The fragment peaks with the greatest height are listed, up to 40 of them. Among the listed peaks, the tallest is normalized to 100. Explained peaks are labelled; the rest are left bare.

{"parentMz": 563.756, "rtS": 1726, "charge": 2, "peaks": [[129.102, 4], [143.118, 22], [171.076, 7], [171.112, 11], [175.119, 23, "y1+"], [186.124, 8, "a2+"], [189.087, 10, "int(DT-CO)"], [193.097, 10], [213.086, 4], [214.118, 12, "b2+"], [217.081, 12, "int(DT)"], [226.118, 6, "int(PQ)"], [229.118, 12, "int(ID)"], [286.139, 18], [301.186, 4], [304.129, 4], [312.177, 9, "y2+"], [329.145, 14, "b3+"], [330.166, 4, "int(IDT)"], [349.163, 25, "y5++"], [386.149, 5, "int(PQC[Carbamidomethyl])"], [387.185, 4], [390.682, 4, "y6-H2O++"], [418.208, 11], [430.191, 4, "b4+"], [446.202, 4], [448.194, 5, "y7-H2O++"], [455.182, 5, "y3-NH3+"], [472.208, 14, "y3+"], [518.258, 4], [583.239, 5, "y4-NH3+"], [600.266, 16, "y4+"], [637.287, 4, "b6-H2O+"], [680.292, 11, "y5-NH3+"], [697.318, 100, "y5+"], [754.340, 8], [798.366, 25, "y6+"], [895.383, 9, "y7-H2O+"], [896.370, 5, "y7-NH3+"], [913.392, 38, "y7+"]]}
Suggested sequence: [Carbamyl]-GIDTPQC[Carbamidomethyl]HR
Reliability: 99%
Chemical formula: C44H71N17O16S | Monoisotopic mass: 1125.4985 Da | Explained intensity: 77% | Bonds covered: 7 of 8 | Protein's organism: Homo sapiens | Measured neutral mass: 1125.497 Da

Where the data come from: Sample from Homo sapiens. The sample: clinical group: histologically normal; time: fetal; material: placenta; extract: basic reversed-phase peptide fractionation; method: basic reversed-phase fractionation, LTQ Orbitrap Elite; fraction: 03. The protease here was trypsin. Fragmentation mode: HCD.